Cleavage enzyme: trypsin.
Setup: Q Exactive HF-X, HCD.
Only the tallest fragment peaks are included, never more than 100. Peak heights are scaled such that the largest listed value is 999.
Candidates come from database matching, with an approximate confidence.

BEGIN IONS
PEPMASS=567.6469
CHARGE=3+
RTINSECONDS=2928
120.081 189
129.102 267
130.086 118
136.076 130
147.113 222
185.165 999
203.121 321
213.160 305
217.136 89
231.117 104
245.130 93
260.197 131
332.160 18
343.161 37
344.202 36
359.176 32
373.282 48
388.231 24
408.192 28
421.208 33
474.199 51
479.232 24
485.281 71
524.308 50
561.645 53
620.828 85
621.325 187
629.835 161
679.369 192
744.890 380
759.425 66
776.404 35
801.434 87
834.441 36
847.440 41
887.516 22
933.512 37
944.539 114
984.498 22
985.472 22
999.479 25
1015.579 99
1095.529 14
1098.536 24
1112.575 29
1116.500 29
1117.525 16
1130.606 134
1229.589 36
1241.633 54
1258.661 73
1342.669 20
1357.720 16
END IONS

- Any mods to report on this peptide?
  No, none.

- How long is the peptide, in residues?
  15 residues in total.

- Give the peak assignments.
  [(147.113, "y1 +K"), (260.197, "y2 +L"), (373.282, "y3 +L"), (759.425, "y6 +QEE"), (887.516, "y7 +K"), (944.539, "y8 +G"), (1015.579, "y9 +A"), (1130.606, "y10 +D"), (1258.661, "y11 +Q"), (629.835, "y11^2"), (1357.720, "y12 +V"), (679.369, "y12^2"), (744.890, "y13^2 +M"), (801.434, "y14^2 +I"), (213.160, "b2 +VI"), (344.202, "b3 +M"), (129.102, "y1-H2O"), (130.086, "y1-NH3"), (1241.633, "y11-NH3"), (620.828, "y11-H2O^2"), (621.325, "y11-NH3^2"), (185.165, "a2"), (561.645, "precursor-H2O^3"), (203.121, "int MV-CO"), (217.136, "int IM-CO"), (231.117, "int MV"), (245.130, "int IM"), (343.161, "int VQD"), (359.176, "int MVQ"), (474.199, "int MVQD")]

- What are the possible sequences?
  VIMVQDAGKQEELLK (confidence 0.99)

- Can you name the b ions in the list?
  b2 and b3.

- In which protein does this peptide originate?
  Protein ECT2 (Ect2, Q07139), residues 53 to 67.